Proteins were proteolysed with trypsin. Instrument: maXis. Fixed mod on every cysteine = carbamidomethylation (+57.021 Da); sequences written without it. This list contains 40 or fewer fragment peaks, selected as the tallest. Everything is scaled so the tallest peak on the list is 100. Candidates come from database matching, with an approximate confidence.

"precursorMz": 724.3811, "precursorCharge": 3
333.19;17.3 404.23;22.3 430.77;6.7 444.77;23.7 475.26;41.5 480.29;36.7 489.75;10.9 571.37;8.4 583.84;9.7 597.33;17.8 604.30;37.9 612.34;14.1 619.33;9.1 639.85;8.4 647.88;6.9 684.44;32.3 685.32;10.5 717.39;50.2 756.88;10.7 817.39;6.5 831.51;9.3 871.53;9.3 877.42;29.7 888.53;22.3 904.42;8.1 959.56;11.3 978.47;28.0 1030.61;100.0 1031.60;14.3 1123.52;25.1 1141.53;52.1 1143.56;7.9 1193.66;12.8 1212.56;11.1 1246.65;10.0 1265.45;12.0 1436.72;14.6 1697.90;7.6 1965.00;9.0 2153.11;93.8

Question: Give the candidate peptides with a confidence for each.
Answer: RISTILFGAAYTCLEAATGR
Match probability: 99%
Next best: none in contention

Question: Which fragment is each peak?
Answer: 333.19 y3 | 404.23 y4 | 444.77 b8(2+) | 475.26 y5 | 480.29 b9(2+) | 489.75 y9(2+) | 597.33 b11(2+) | 604.30 y6 | 684.44 b6 | 717.39 y7 | 831.51 b7 | 877.42 y8 | 888.53 b8 | 959.56 b9 | 978.47 y9 | 1030.61 b10 | 1123.52 y10-H2O | 1141.53 y10 | 1193.66 b11 | 1212.56 y11 | 1436.72 b13-H2O